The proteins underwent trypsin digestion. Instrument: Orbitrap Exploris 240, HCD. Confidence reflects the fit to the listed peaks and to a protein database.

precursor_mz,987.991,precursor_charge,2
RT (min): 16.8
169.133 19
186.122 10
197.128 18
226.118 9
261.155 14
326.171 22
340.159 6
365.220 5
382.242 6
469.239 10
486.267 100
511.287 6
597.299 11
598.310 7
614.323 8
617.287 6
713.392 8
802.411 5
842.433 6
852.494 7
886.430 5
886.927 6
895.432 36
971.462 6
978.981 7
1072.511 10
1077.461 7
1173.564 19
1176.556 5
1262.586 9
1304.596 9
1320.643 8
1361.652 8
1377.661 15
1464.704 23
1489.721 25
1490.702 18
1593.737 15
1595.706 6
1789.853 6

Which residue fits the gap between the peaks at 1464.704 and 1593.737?
Here the gap is 129.033, a match for glutamate (E) with its residue mass of 129.043.

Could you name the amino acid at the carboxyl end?
Lysine, K.

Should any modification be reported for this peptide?
The answer is no.

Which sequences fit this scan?
GKPVESGFTTEEVQPQNK
Estimated probability: 0.99

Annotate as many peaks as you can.
169.133	internal PV-CO
186.122	b2
197.128	internal PV
226.118	internal QP
261.155	y2
326.171	internal PVE
340.159	internal PQN
365.220	b4-NH3
382.242	b4
469.239	y4-NH3
486.267	y4
511.287	b5
597.299	y5-NH3
598.310	b6
614.323	y5
617.287	internal PVESGF
713.392	y6
802.411	b8
842.433	y7
886.430	b9-NH3
886.927	y16-NH3^2
895.432	y16^2
978.981	precursor-H2O^2
1072.511	y9
1173.564	y10
1262.586	b12
1320.643	y11
1361.652	b13
1377.661	y12
1464.704	y13
1489.721	b14
1593.737	y14
1789.853	y16